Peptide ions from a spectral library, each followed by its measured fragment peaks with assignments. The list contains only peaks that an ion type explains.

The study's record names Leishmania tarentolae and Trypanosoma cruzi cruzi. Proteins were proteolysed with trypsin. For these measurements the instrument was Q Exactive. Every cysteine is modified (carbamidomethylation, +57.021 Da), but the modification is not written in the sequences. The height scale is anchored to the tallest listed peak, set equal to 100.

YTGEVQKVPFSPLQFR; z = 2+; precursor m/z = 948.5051
pk 136.076 1 <imm. Y>
pk 175.118 3 <y1>
pk 228.133 3 <int VQ>
pk 257.159 5 <int QK>
pk 265.118 3 <b2>
pk 286.139 2 <int GEV>
pk 288.118 4 <int TGE>
pk 304.129 2 <b3-H2O>
pk 332.158 2 <int PFS>
pk 356.228 3 <int VQK>
pk 387.187 4 <int TGEV>
pk 423.185 2 <a4>
pk 433.171 3 <b4-H2O>
pk 451.182 7 <b4>
pk 522.253 3 <a5>
pk 532.237 3 <b5-H2O>
pk 550.249 6 <b5>
pk 643.350 1 <y5-NH3>
pk 660.387 5 <y5>
pk 661.281 2 <b6-NH3>
pk 678.307 6 <b6>
pk 723.422 1 <y12 2+>
pk 747.415 4 <y6>
pk 788.394 1 <b7-H2O>
pk 806.406 7 <b7>
pk 816.449 3 <y14 2+>
pk 866.972 1 <y15 2+>
pk 887.461 8 <b8-H2O>
pk 894.488 2 <y7>
pk 905.470 27 <b8>
pk 974.509 2 <y8-NH3>
pk 991.534 100 <y8>
pk 1090.601 27 <y9>
pk 1218.697 16 <y10>
pk 1329.739 3 <y11-NH3>
pk 1346.753 14 <y11>
pk 1445.820 4 <y12>
pk 1631.889 1 <y14>
Posterior probability: 0.99

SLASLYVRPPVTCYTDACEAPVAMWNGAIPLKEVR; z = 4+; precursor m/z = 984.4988
pk 272.159 32 <b3>
pk 274.188 23 <y2>
pk 290.080 10 <int CE>
pk 341.181 32 <b4-H2O>
pk 359.191 23 <b4>
pk 361.117 22 <int ACE>
pk 371.236 9 <y6 2+>
pk 399.205 10 <int PVAM>
pk 403.228 16 <y3>
pk 454.267 25 <b5-H2O>
pk 472.276 14 <b5>
pk 491.805 15 <y9 2+>
pk 617.325 11 <b6-H2O>
pk 741.461 100 <y6>
pk 742.908 13 <y13 2+>
pk 832.456 11 <y15-NH3 2+>
pk 840.966 67 <y15 2+>
pk 841.463 87 <y15 2+ M+1>
pk 854.551 10 <y7>
pk 876.485 20 <y16 2+>
pk 876.979 29 <y16 2+ M+1>
pk 890.510 74 <b8>
pk 982.608 60 <y9>
pk 1021.021 11 <y18 2+>
pk 1021.515 18 <y18 2+ M+1>
pk 1096.647 30 <y10>
pk 1114.044 10 <y20 2+>
pk 1114.554 22 <y20 2+ M+1>
pk 1155.241 11 <y30 3+>
pk 1155.571 58 <y21-H2O 2+>
pk 1164.579 16 <y21 2+>
pk 1183.685 14 <b11>
pk 1282.715 35 <y11>
pk 1283.720 54 <y11 M+1>
pk 1413.760 20 <y12>
pk 1484.802 17 <y13>
pk 1680.910 28 <y15>
pk 1681.918 51 <y15 M+1>
Posterior probability: 0.99

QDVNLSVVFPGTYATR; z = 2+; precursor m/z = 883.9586
pk 136.076 6 <imm. Y>
pk 175.119 8 <y1>
pk 214.119 14 <int VN>
pk 226.082 12 <b2-H2O>
pk 228.134 10 <int NL>
pk 244.092 30 <b2>
pk 315.166 6 <a3>
pk 325.150 12 <b3-H2O>
pk 326.135 11 <b3-NH3>
pk 327.203 5 <int VNL>
pk 329.145 8 <int DVN>
pk 343.161 28 <b3>
pk 439.193 14 <b4-H2O>
pk 440.175 24 <b4-NH3>
pk 442.231 5 <int DVNL>
pk 457.204 14 <b4>
pk 490.228 5 <int PGTYA>
pk 542.296 5 <a5>
pk 552.277 7 <b5-H2O>
pk 553.261 30 <b5-NH3>
pk 570.285 7 <b5>
pk 611.311 4 <y5>
pk 640.294 5 <b6-NH3>
pk 668.338 5 <y6>
pk 738.376 9 <b7-H2O>
pk 739.366 5 <b7-NH3>
pk 748.363 8 <y7-NH3>
pk 756.381 6 <b7>
pk 765.389 95 <y7>
pk 874.955 16 <precursor-H2O 2+>
pk 894.449 5 <y8-H2O>
pk 912.457 69 <y8>
pk 1011.526 82 <y9>
pk 1110.591 43 <y10>
pk 1197.627 100 <y11>
pk 1310.710 25 <y12>
pk 1424.747 36 <y13>
pk 1523.837 5 <y14>
Posterior probability: 0.99

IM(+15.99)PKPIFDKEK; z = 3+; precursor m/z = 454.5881
pk 102.055 12 <imm. E>
pk 120.081 12 <imm. F>
pk 129.102 100 <y1-H2O>
pk 130.087 4 <y1-NH3>
pk 147.113 11 <y1>
pk 197.128 19 <b2-CH4SO>
pk 258.144 3 <y2-H2O>
pk 261.127 14 <b2>
pk 276.155 4 <y2>
pk 404.247 7 <y3>
pk 438.745 3 <y7 2+>
pk 519.281 4 <y4>
pk 666.346 11 <y5>
pk 876.483 39 <y7>
Posterior probability: 0.99

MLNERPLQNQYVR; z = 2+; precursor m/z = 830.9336
pk 175.119 78 <y1>
pk 217.136 42 <a2>
pk 244.093 11 <int NE>
pk 245.132 17 <b2>
pk 420.220 10 <y3-NH3>
pk 437.253 10 <y3>
pk 587.326 52 <y9 2+>
pk 612.806 17 <b10 2+>
pk 644.318 26 <b5>
pk 662.320 10 <y5-NH3>
pk 694.344 12 <b11 2+>
pk 700.356 13 <y11-NH3 2+>
pk 821.925 24 <precursor-H2O 2+>
pk 822.421 73 <precursor-NH3 2+>
pk 854.442 13 <b7>
pk 1017.545 100 <y8>
pk 1156.621 13 <y9-NH3>
pk 1285.687 11 <y10-NH3>
pk 1387.667 13 <b11>
pk 1486.756 21 <b12>
Posterior probability: 0.99